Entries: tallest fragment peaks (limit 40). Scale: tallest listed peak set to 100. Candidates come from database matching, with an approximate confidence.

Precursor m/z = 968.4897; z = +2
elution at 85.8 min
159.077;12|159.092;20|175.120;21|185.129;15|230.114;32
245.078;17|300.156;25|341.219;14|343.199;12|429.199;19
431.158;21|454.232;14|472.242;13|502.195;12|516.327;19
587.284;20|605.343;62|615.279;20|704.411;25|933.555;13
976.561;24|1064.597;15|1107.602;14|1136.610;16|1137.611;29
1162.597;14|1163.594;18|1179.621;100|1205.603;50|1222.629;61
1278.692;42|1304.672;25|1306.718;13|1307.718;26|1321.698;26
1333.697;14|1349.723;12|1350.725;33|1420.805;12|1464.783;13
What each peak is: 159.092 imm(W); 175.120 y1; 185.129 b2; 245.078 internal DE; 300.156 b3; 429.199 b4; 431.158 internal DEW; 502.195 internal ADEW; 587.284 a5; 605.343 y5; 615.279 b5; 704.411 y6; 976.561 y8; 1107.602 y9; 1205.603 y10-17; 1222.629 y10; 1304.672 y11-17; 1321.698 y11
Assignment: LADEWVDMTK[+43.0058]VGPLYR
Estimated probability: 85%
Not ruled out: anything else (15%)
Chemical formula: C87H134N22O26S
Precursor mass error: +4.5 ppm
Intensity explained: 50%
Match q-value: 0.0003
Precursor neutral mass: 1934.965 Da

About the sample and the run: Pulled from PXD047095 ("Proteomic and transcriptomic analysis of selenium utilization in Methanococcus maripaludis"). Species of origin: Methanococcus maripaludis. Experimental condition: strain: JJ (DSM 2067); genome: CP026606; material: cells; medium: McSe medium. Proteins were cut into peptides with trypsin. MS/MS on Q Exactive, fragmentation by HCD.